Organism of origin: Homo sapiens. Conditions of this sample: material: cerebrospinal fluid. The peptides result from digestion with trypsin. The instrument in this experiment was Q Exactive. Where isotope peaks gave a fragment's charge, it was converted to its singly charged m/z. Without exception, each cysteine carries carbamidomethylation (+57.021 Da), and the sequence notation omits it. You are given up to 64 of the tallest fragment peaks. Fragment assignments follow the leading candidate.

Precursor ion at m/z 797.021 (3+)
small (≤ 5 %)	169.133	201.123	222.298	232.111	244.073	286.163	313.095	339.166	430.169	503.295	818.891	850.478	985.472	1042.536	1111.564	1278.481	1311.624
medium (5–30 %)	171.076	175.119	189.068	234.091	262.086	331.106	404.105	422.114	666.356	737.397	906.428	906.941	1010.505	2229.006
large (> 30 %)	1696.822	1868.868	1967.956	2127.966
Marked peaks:
175.12	y1
234.09	a2
244.07	b2-18
262.09	b2
404.11	b3-18
422.11	b3
503.30	y4
666.36	y5
737.40	y6
850.48	y7
906.43	y15(2+)
1010.51	y8
1111.56	y9
1278.48	b11
1696.82	y14
1868.87	y16
1967.96	y17
2127.97	y18
2229.01	y19
Top candidate: CTCVGN[+0.9840]GRGEWTCIAYSQLR [probable]
Modifications: deamidation on N6
Formula: C98H153N31O33S3
Calculated mass: 2388.0409 Da
Explained intensity: 84%
Backbone bonds with an ion: 13 of 19
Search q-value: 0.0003
Protein's organism: Homo sapiens